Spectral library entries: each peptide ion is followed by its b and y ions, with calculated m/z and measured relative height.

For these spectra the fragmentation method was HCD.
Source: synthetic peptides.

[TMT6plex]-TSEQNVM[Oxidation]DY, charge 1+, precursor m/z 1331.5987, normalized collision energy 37
<peaks>
331.218 <24> = b1
418.250 <20> = b2
444.144 <2> = y3
547.292 <52> = b3
675.351 <55> = b4
789.394 <100> = b5
888.462 <27> = b6
1150.525 <1> = b8
</peaks>

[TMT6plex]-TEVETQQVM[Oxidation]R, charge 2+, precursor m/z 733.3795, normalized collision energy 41
<peaks>
175.119 <78> = y1
322.154 <2> = y2
331.218 <37> = b1
339.174 <3> = y5(2+)
421.223 <2> = y3
460.260 <79> = b2
559.329 <58> = b3
568.274 <3> = y9(2+)
688.371 <100> = b4
778.388 <3> = y6
789.419 <44> = b5
917.478 <62> = b6
1045.536 <46> = b7
1144.605 <12> = b8
</peaks>

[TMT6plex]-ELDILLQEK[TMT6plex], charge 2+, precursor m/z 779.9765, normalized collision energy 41
<peaks>
359.213 <33> = b1
376.276 <27> = y1
472.297 <11> = b2
505.318 <20> = y2
587.324 <100> = b3
633.377 <22> = y3
700.408 <39> = b4
746.461 <21> = y4
813.492 <39> = b5
859.545 <14> = y5
926.576 <16> = b6
972.629 <12> = y6
1054.635 <7> = b7
1087.656 <5> = y7
1183.677 <4> = b8
1200.740 <5> = y8
</peaks>

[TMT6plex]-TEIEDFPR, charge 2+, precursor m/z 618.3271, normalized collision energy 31
<peaks>
175.119 <11> = y1
272.172 <8> = y2
331.218 <4> = b1
419.240 <90> = y3
460.260 <8> = b2
534.267 <10> = y4
573.345 <6> = b3
663.310 <2> = y5
702.387 <12> = b4
776.394 <7> = y6
817.414 <100> = b5
905.436 <4> = y7
964.482 <16> = b6
1061.535 <2> = b7
</peaks>

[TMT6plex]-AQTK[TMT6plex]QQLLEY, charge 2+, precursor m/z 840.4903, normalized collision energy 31
<peaks>
182.081 <1> = y1
301.207 <9> = b1
311.124 <1> = y2
429.266 <8> = b2
508.319 <14> = b5(2+)
530.314 <4> = b3
572.348 <76> = b6(2+)
628.890 <100> = b7(2+)
685.432 <85> = b8(2+)
749.953 <97> = b9(2+)
887.571 <4> = b4
1015.630 <5> = b5
1143.689 <4> = b6
1150.667 <3> = y7
1251.715 <3> = y8
1256.773 <3> = b7
1369.857 <1> = b8
1379.773 <4> = y9
</peaks>